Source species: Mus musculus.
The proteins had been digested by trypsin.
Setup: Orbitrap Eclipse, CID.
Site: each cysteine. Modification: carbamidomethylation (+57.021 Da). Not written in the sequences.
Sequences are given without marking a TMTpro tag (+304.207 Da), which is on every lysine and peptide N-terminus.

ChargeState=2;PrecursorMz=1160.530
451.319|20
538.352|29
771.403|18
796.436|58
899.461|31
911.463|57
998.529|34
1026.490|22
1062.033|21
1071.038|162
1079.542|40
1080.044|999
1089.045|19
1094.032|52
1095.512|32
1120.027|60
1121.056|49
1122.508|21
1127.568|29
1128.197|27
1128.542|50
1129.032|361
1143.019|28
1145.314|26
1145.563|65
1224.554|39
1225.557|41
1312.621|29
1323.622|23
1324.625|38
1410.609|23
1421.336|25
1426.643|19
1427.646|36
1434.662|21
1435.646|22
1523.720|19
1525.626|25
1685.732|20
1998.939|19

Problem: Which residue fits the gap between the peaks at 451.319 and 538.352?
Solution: The match is serine (S): gap 87.033, residue mass 87.032.

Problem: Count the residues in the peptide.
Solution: Residue count: 14.

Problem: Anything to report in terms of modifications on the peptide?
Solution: Yes; oxidation on M2 and phosphorylation on S8.

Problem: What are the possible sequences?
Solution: TM[Oxidation]FAQVES[Phospho]DDEESK
Certainty: near certain

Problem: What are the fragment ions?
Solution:
451.32  y(1)
538.35  y(2)
796.44  y(4)
911.46  y(5)
1026.49  y(6)
771.40  b(4)
899.46  b(5)
998.53  b(6)
1127.57  b(7)
1095.51  y(7)-H3PO4
1224.55  y(8)-H3PO4
1323.62  y(9)-H3PO4
1426.64  b(10)-H3PO4
1225.56  y(8)-H3PO4 iso1

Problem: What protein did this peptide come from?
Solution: WD repeat-containing protein 70 (Wdr70, Q3TWF6), residues 634 to 647.

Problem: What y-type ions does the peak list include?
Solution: y1, y2, y4, y5 and y6.

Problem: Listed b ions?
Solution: b4, b5, b6 and b7.

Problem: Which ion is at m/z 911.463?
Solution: Ion: y(5). m/z: 911.463. Corresponds to the last 5 residues (DEESK), charge 1+.